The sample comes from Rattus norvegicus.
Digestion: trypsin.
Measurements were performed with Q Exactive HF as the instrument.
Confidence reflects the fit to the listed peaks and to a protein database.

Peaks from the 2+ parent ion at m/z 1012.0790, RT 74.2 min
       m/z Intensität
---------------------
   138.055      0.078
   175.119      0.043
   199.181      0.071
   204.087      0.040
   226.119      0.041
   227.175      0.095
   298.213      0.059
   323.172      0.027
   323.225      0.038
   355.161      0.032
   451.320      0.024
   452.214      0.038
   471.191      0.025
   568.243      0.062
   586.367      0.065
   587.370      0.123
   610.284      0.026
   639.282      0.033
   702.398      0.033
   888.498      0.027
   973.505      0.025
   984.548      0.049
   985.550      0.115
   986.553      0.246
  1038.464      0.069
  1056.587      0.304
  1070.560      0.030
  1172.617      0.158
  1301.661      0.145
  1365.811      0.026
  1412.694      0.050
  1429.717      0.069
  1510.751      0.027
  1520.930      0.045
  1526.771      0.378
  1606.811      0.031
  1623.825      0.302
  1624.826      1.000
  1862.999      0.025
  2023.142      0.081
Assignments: 1520.93 [b_10]; 2023.14 [precursor]
Peptide candidates:
* (tmtpro)-VTVAGLAGK(tmtpro)DPVQC(cam): 60%
* another sequence or form: 40%
Measured neutral mass: 2022.143 Da